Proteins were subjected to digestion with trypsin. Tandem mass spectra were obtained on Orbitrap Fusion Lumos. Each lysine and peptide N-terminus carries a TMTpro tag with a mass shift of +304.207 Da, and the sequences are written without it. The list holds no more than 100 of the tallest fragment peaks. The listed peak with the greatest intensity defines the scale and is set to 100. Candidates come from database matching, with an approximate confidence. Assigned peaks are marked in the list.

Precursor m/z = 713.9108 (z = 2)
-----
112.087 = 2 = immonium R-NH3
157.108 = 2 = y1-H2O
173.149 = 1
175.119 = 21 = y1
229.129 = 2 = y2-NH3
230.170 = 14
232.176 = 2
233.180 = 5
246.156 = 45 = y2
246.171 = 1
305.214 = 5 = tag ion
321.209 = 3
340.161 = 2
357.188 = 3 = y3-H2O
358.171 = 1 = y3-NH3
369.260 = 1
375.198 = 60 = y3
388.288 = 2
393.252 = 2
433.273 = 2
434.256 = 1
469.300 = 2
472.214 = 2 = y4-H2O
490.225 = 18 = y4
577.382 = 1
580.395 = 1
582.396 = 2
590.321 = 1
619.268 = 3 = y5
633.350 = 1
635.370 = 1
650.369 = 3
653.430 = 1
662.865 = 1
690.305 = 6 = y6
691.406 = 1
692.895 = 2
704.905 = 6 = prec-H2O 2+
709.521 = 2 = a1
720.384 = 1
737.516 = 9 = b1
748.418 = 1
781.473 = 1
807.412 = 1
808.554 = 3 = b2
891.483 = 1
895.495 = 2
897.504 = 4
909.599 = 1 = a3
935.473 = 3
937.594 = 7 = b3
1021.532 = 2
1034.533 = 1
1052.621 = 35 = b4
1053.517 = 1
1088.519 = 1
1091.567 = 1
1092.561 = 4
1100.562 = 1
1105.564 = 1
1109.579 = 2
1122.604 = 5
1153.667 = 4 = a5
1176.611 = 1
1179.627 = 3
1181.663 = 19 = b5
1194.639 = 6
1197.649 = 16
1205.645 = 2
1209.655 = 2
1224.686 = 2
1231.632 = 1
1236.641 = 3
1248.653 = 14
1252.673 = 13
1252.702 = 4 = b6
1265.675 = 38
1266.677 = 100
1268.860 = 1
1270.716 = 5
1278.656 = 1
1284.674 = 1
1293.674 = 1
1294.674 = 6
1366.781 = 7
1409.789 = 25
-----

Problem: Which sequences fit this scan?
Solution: KAEDEAR, 99%

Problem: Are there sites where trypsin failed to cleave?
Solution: 1, on the C-terminal side of K1.

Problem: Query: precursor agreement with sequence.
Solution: From the calculated m/z, 713.9109, an error of -0.2 ppm follows.

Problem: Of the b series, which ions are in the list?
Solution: b1, b2, b3, b4, b5 and b6.

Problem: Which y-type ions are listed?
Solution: y1, y2, y3, y4, y5 and y6.